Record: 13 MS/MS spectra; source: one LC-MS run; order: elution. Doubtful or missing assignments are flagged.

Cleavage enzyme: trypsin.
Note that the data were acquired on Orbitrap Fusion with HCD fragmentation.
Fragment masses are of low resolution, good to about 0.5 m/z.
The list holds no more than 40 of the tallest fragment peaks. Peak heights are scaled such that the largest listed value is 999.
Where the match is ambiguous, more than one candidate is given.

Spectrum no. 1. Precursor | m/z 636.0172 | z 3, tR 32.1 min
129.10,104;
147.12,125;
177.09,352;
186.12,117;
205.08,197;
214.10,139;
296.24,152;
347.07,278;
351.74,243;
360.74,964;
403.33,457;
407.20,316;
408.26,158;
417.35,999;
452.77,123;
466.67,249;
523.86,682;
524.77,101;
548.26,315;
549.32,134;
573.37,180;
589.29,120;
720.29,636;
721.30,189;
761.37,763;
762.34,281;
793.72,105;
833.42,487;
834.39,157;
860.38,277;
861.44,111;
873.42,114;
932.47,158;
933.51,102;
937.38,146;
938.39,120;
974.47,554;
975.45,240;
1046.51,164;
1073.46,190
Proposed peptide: [Acetyl]-VKHPSEIVNVGDEITVK [uncertain, 60%] / VK[Acetyl]HPSEIVNVGDEITVK [outside chance, 25%]
Peak assignments for the first candidate:
| m/z | ion |
|---|---|
| 147.12 | y1+ |
| 347.07 | y3+ |
| 589.29 | y5+ |
| 761.37 | y7+ |
| 860.38 | y8+ |
| 974.47 | y9+ |
| 1073.46 | y10+ |
| 407.20 | b3+ |
| 296.24 | b5++ |
| 720.29 | b6+ |
| 360.74 | b6++ |
| 833.42 | b7+ |
| 417.35 | b7++ |
| 932.47 | b8+ |
| 466.67 | b8++ |
| 1046.51 | b9+ |
| 523.86 | b9++ |
| 129.10 | y1-H2O+ |
| 573.37 | b10++ or b5-H2O+ |
| 721.30 | b6+ iso1 |
| 762.34 | y7+ iso1 |
| 834.39 | b7+ iso1 |
| 861.44 | y8+ iso1 |
| 933.51 | b8+ iso1 |
| 975.45 | y9+ iso1 |

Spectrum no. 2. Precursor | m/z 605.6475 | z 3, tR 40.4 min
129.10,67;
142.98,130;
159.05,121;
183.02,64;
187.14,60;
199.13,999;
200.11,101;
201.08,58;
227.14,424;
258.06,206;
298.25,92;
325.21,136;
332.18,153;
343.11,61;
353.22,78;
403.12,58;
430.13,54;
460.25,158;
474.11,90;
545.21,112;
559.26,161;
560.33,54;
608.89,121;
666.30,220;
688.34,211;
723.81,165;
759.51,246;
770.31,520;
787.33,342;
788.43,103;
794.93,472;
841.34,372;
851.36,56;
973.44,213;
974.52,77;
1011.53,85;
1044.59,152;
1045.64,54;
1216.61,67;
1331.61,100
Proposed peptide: IIAADN[Deamidated]GDAWVEVKGQK [secure, 99%]
Modifications: deamidation on N6; Elemental formula: C80H127N21O27; Matched intensity: 74%; Bonds covered: 13 of 16; Stretches of unproven order: G7-D8, G15-K17
Peak assignments:
| m/z | ion |
|---|---|
| 332.18 | y3+ |
| 460.25 | y4+ |
| 559.26 | y5+ |
| 688.34 | y6+ |
| 787.33 | y7+ |
| 973.44 | y8+ |
| 325.21 | y8+++ |
| 1044.59 | y9+ |
| 1216.61 | y11+ |
| 608.89 | y11++ |
| 1331.61 | y12+ |
| 666.30 | y12++ |
| 723.81 | y13++ |
| 759.51 | y14++ |
| 794.93 | y15++ |
| 851.36 | y16++ |
| 227.14 | b2+ |
| 298.25 | b3+ |
| 129.10 | y1-H2O+ |
| 258.06 | y2-NH3+ |
| 199.13 | a2+ |
| 159.05 | immonium W |
| 560.33 | y5+ iso1 |
| 788.43 | y7+ iso1 |
| 974.52 | y8+ iso1 |
| 1045.64 | y9+ iso1 |

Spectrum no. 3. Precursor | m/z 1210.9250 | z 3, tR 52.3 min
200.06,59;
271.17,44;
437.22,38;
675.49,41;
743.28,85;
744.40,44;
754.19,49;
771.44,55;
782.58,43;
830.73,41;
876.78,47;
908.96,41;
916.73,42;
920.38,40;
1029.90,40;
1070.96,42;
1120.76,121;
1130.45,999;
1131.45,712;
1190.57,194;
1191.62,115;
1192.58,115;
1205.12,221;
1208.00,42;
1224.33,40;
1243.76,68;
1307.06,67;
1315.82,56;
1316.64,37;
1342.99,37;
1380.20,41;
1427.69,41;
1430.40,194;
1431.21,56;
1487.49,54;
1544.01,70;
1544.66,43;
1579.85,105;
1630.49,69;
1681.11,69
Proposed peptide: AAGATTANITQAIEQMRGGESVN[Deamidated]DQGAEDQRQALK [outside chance, 30%] / AAGATTANITQAIEQMRGGESVNDQGAEDQRQALK as its M+1 isotope [outside chance, 20%] / AAGATTANITQAIEQMRGGESVNDQGAEDQRQ[Deamidated]ALK [outside chance, 10%] / AAGATTANITQAIEQMRGGESVNDQGAEDQ[Deamidated]RQALK [outside chance, 10%] / another sequence or form [outside chance, 30%]
Peak assignments for the first candidate:
| m/z | ion |
|---|---|
| 743.28 | y6+ |
| 1243.76 | y11+ |
| 830.73 | y15++ |
| 1224.33 | y22++ |
| 1380.20 | y25++ |
| 1430.40 | y26++ |
| 1487.49 | y27++ |
| 1579.85 | y29++ |
| 1630.49 | y30++ |
| 1681.11 | y31++ |
| 1120.76 | y31+++ |
| 200.06 | b3+ |
| 271.17 | b4+ |
| 771.44 | b9+ |
| 1307.06 | y24-H2O++ |
| 1205.12 | p-H2O+++ |
| 744.40 | y6+ iso1 |

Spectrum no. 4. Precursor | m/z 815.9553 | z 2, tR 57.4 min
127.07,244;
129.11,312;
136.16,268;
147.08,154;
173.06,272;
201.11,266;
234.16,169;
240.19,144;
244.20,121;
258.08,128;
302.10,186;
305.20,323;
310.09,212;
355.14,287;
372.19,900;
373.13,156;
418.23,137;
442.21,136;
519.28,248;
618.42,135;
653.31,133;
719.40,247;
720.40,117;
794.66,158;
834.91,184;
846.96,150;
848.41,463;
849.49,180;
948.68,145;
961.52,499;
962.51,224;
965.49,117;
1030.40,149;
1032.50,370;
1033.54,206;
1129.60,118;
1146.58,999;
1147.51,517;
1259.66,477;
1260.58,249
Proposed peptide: AEK[Carbamyl]INALETVTIASK [probable, 90%]
Modifications: carbamylation on K3; Elemental formula: C70H123N19O25; Matched intensity: 78%; Bonds covered: 13 of 14; Stretches of unproven order: A1-E2
Peak assignments:
| m/z | ion |
|---|---|
| 147.08 | y1+ |
| 234.16 | y2+ |
| 305.20 | y3+ |
| 418.23 | y4+ |
| 519.28 | y5+ |
| 618.42 | y6+ |
| 719.40 | y7+ |
| 848.41 | y8+ |
| 961.52 | y9+ |
| 1032.50 | y10+ |
| 1146.58 | y11+ |
| 1259.66 | y12+ |
| 201.11 | b2+ |
| 372.19 | b3+ |
| 129.11 | y1-H2O+ |
| 1129.60 | y11-NH3+ |
| 355.14 | b3-NH3+ |
| 653.31 | b6-NH3+ |
| 173.06 | a2+ |
| 373.13 | b3+ iso1 |
| 720.40 | y7+ iso1 |
| 849.49 | y8+ iso1 |
| 962.51 | y9+ iso1 |
| 1033.54 | y10+ iso1 |
| 1147.51 | y11+ iso1 |
| 1260.58 | y12+ iso1 |

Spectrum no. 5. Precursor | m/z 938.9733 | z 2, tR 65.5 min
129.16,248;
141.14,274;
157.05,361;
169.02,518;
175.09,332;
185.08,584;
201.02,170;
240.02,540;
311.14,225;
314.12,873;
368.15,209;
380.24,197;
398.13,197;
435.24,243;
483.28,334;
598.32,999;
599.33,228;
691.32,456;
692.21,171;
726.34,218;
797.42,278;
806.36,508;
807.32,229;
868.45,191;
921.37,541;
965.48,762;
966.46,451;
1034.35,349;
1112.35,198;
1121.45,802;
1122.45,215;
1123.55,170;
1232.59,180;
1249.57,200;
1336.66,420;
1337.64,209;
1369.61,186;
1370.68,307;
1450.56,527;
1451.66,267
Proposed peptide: ALEINSQSLDN[Deamidated]NAAFIR [probable, 85%] / ALEINSQSLDNN[Deamidated]AAFIR [outside chance, 15%]
Modifications: deamidation on N11; Elemental formula: C80H129N23O29; Matched intensity: 53%; Bonds covered: 12 of 16; Stretches of unproven order: A1-L2, N12-A14, F15-I16
Peak assignments for the first candidate:
| m/z | ion |
|---|---|
| 175.09 | y1+ |
| 435.24 | y3+ |
| 691.32 | y6+ |
| 806.36 | y7+ |
| 921.37 | y8+ |
| 1034.35 | y9+ |
| 1121.45 | y10+ |
| 1249.57 | y11+ |
| 1336.66 | y12+ |
| 1450.56 | y13+ |
| 726.34 | y13++ |
| 185.08 | b2+ |
| 314.12 | b3+ |
| 1232.59 | y11-NH3+ |
| 157.05 | a2+ |
| 692.21 | y6+ iso1 |
| 807.32 | y7+ iso1 |
| 1122.45 | y10+ iso1 |
| 1337.64 | y12+ iso1 |
| 1451.66 | y13+ iso1 |

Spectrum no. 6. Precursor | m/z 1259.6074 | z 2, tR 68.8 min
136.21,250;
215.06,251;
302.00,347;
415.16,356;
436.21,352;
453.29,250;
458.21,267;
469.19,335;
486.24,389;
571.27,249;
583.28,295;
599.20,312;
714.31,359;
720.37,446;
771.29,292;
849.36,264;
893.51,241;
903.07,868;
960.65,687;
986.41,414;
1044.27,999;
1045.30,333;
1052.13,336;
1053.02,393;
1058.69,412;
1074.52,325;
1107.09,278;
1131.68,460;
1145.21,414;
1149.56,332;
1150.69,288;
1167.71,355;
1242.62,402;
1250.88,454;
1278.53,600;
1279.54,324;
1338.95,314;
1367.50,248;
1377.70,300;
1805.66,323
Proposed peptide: LADDALN[Deamidated]GVTGLVEYHEHFNRF [secure, 99%]
Modifications: deamidation on N7; Elemental formula: C113H164N30O36; Matched intensity: 56%; Bonds covered: 14 of 21; Stretches of unproven order: L1-A2, V9-L12, N20-F22
Peak assignments:
| m/z | ion |
|---|---|
| 436.21 | y3+ |
| 583.28 | y4+ |
| 720.37 | y5+ |
| 849.36 | y6+ |
| 986.41 | y7+ |
| 1149.56 | y8+ |
| 1278.53 | y9+ |
| 1377.70 | y10+ |
| 903.07 | y15++ |
| 960.65 | y16++ |
| 1167.71 | y20++ |
| 415.16 | b4+ |
| 486.24 | b5+ |
| 599.20 | b6+ |
| 714.31 | b7+ |
| 771.29 | b8+ |
| 458.21 | a5+ |
| 571.27 | a6+ |
| 1250.88 | p-H2O++ |
| 136.21 | immonium Y |
| 1150.69 | y8+ iso1 |
| 1279.54 | y9+ iso1 |

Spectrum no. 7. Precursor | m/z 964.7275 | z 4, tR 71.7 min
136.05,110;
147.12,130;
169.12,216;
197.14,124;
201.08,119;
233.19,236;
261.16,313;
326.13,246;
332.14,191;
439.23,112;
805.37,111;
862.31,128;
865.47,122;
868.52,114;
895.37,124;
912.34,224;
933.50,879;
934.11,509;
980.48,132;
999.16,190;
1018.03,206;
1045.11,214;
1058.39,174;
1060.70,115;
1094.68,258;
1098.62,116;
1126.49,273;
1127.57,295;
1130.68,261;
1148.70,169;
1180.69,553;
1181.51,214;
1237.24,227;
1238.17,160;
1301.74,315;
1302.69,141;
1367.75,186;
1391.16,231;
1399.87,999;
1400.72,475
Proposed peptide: FLAETDQGPVPVEITAVEDDHVVVD[Dehydrated]GNHM[Oxidation]LAGQNLK [outside chance, 20%] / FLAETDQGPVPVEITAVED[Dehydrated]DHVVVDGNHM[Oxidation]LAGQNLK [outside chance, 5%] / FLAETDQGPVPVEITAVEDD[Dehydrated]HVVVDGNHM[Oxidation]LAGQNLK [outside chance, 5%] / another sequence or form [favoured, 70%]
Peak assignments for the first candidate:
| m/z | ion |
|---|---|
| 147.12 | y1+ |
| 865.47 | y16++ |
| 980.48 | y18++ |
| 1045.11 | y19++ |
| 1094.68 | y20++ |
| 1180.69 | y22++ |
| 1301.74 | y24++ |
| 1399.87 | y26++ |
| 933.50 | y26+++ |
| 999.16 | y28+++ |
| 1018.03 | y29+++ |
| 1060.70 | y30+++ |
| 261.16 | b2+ |
| 332.14 | b3+ |
| 805.37 | b7+ |
| 862.31 | b8+ |
| 1058.39 | b10+ |
| 233.19 | a2+ |
| 1127.57 | a11+ |
| 1237.24 | y23++ or y35+++ |
| 1391.16 | y26-NH3++ or y26-H2O++ |

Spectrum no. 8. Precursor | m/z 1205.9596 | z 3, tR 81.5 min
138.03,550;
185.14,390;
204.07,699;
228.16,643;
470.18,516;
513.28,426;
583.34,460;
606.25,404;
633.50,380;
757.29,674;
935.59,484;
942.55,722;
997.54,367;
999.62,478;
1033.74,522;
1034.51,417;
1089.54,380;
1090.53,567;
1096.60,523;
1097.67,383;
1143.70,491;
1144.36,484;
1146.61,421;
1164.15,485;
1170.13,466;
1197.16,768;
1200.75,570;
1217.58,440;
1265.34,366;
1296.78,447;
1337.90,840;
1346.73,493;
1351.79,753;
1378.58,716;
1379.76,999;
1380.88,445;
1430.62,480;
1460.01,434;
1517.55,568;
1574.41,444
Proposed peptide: GAVEIIFKGHQDVEAAQAEYVE[Methyl]KFANPFPAAVR [outside chance, 10%] / GAVEIIFKGHQD[Methyl]VEAAQAEYVEKFANPFPAAVR [outside chance, 10%] / GAVEIIFKGHQDVE[Methyl]AAQAEYVEKFANPFPAAVR [outside chance, 5%] / GAVEIIFKGHQDVEAAQAE[Methyl]YVEKFANPFPAAVR [outside chance, 5%] / another sequence or form [favoured, 70%]
Peak assignments for the first candidate:
| m/z | ion |
|---|---|
| 513.28 | y5+ |
| 757.29 | y7+ |
| 942.55 | y9+ |
| 1089.54 | y10+ |
| 1217.58 | y11+ |
| 1379.76 | y25++ |
| 1517.55 | y27++ |
| 228.16 | b3+ |
| 470.18 | b5+ |
| 583.34 | b6+ |
| 997.54 | b19++ |
| 1337.90 | b24++ |
| 1430.62 | b26++ |

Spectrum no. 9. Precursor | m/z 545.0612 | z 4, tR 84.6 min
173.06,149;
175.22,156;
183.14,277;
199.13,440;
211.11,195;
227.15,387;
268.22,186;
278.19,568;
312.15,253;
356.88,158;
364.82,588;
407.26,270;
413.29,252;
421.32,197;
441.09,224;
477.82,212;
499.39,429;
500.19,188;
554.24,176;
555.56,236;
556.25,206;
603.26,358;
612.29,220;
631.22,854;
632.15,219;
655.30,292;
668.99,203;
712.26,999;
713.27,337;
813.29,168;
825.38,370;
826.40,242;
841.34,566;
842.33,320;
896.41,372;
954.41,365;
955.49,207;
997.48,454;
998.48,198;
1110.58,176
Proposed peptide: [Acetyl]-SANKGMPILLLTALGTIEHR [favoured, 70%] / SANK[Acetyl]GMPILLLTALGTIEHR [outside chance, 10%] / another sequence or form [outside chance, 20%]
Peak assignments for the first candidate:
| m/z | ion |
|---|---|
| 175.22 | y1+ |
| 312.15 | y2+ |
| 441.09 | y3+ |
| 554.24 | y4+ |
| 655.30 | y5+ |
| 712.26 | y6+ |
| 356.88 | y6++ |
| 825.38 | y7+ |
| 413.29 | y7++ |
| 896.41 | y8+ |
| 997.48 | y9+ |
| 499.39 | y9++ |
| 1110.58 | y10+ |
| 555.56 | y10++ |
| 612.29 | y11++ |
| 668.99 | y12++ |
| 631.22 | b6+ |
| 364.82 | b7++ |
| 841.34 | b8+ |
| 421.32 | b8++ |
| 954.41 | b9+ |
| 477.82 | b9++ |
| 173.06 | a2+ |
| 603.26 | a6+ or y11-H2O++ |
| 632.15 | b6+ iso1 |
| 713.27 | y6+ iso1 |
| 826.40 | y7+ iso1 |
| 842.33 | b8+ iso1 |
| 955.49 | b9+ iso1 |
| 998.48 | y9+ iso1 |

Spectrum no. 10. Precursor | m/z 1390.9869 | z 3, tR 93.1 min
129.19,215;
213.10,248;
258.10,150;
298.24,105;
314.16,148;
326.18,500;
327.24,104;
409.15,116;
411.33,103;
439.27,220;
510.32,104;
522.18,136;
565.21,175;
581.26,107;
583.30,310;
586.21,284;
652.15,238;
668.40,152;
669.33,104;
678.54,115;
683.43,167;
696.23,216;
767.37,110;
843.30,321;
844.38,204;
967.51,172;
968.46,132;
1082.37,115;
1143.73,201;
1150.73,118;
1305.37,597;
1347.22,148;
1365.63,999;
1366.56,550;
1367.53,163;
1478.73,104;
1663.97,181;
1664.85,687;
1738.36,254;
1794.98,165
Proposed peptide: GVTPDIIM[Oxidation]PTGN[Deamidated]EETETGEKFEDNALPWDSIDAATYVK [uncertain, 60%] / GVTPDIIM[Oxidation]PTGNEETETGEKFEDNALPWDSIDAATYVK as its M+1 isotope [outside chance, 10%] / another sequence or form [outside chance, 30%]
Peak assignments for the first candidate:
| m/z | ion |
|---|---|
| 409.15 | y3+ |
| 510.32 | y4+ |
| 581.26 | y5+ |
| 652.15 | y6+ |
| 767.37 | y7+ |
| 967.51 | y9+ |
| 1082.37 | y10+ |
| 1365.63 | y12+ |
| 683.43 | y12++ |
| 1478.73 | y13+ |
| 1663.97 | y15+ |
| 1664.85 | y30++ |
| 1738.36 | y31++ |
| 1794.98 | y32++ |
| 1305.37 | y35+++ |
| 258.10 | b3+ |
| 583.30 | b6+ |
| 696.23 | b7+ |
| 843.30 | b8+ |
| 1347.22 | b25++ |
| 565.21 | b6-H2O+ |
| 668.40 | a7+ |
| 129.19 | a2+ or y1-H2O+ |
| 844.38 | b8+ iso1 |
| 968.46 | y9+ iso1 |
| 1366.56 | y12+ iso1 |

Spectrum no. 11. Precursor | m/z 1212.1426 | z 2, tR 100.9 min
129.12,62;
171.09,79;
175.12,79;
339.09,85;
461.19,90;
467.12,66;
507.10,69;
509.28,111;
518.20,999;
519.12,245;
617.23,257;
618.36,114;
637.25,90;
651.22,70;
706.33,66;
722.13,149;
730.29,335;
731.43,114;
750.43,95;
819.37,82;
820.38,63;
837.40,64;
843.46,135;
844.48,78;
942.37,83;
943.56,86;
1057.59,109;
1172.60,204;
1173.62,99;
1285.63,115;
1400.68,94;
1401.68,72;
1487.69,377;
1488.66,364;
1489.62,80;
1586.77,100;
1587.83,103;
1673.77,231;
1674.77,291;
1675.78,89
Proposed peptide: VALQD[Dehydrated]AGLSVSDIDDVILVGGQTR [probable, 85%] / another sequence or form [outside chance, 15%]
Modifications: dehydration on D5; Elemental formula: C104H175N29O37; Matched intensity: 85%; Bonds covered: 17 of 23; Stretches of unproven order: V1-A2, L3-D5, A6-G7, G21-T23
Peak assignments:
| m/z | ion |
|---|---|
| 175.12 | y1+ |
| 461.19 | y4+ |
| 518.20 | y5+ |
| 617.23 | y6+ |
| 730.29 | y7+ |
| 843.46 | y8+ |
| 942.37 | y9+ |
| 1057.59 | y10+ |
| 1172.60 | y11+ |
| 1285.63 | y12+ |
| 1400.68 | y13+ |
| 1487.69 | y14+ |
| 1586.77 | y15+ |
| 1673.77 | y16+ |
| 171.09 | b2+ |
| 509.28 | b5+ |
| 637.25 | b7+ |
| 750.43 | b8+ |
| 837.40 | b9+ |
| 819.37 | b9-H2O+ |
| 519.12 | y5+ iso1 |
| 618.36 | y6+ iso1 |
| 731.43 | y7+ iso1 |
| 844.48 | y8+ iso1 |
| 1173.62 | y11+ iso1 |
| 1401.68 | y13+ iso1 |
| 1488.66 | y14+ iso1 |
| 1587.83 | y15+ iso1 |
| 1674.77 | y16+ iso1 |

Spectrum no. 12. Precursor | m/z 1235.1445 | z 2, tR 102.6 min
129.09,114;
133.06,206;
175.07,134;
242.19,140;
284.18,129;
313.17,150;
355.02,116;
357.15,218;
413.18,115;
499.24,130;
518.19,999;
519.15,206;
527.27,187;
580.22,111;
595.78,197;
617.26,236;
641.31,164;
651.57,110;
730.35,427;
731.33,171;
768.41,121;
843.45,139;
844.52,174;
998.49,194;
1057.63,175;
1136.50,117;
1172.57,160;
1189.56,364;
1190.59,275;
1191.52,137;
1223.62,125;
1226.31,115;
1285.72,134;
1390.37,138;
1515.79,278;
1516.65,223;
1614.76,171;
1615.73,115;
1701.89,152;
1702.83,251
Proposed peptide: VALQDAGLSVS[Formyl]DIDDVILVGGQTR [probable, 85%] / another sequence or form [outside chance, 15%]
Modifications: formylation on S11; Elemental formula: C105H177N29O39; Matched intensity: 58%; Bonds covered: 13 of 23; Stretches of unproven order: V1-L3, Q4-D5, A6-L8, S11-D12, D15-V16, G20-T23
Peak assignments:
| m/z | ion |
|---|---|
| 175.07 | y1+ |
| 518.19 | y5+ |
| 617.26 | y6+ |
| 730.35 | y7+ |
| 843.45 | y8+ |
| 1057.63 | y10+ |
| 1172.57 | y11+ |
| 1285.72 | y12+ |
| 1515.79 | y14+ |
| 1614.76 | y15+ |
| 1701.89 | y16+ |
| 284.18 | b3+ |
| 527.27 | b5+ |
| 768.41 | b8+ |
| 580.22 | b6-H2O+ |
| 499.24 | a5+ |
| 1226.31 | p-H2O++ |
| 519.15 | y5+ iso1 |
| 731.33 | y7+ iso1 |
| 1516.65 | y14+ iso1 |
| 1615.73 | y15+ iso1 |

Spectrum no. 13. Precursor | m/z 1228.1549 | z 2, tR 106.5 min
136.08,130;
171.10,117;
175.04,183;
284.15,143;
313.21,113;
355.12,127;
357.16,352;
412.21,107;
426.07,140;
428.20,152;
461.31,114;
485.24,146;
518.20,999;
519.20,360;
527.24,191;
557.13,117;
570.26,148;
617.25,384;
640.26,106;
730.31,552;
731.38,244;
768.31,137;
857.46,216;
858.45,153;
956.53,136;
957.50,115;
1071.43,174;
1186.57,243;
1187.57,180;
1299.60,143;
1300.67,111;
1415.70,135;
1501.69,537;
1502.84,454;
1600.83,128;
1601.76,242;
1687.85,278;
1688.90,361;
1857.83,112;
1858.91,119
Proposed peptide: unknown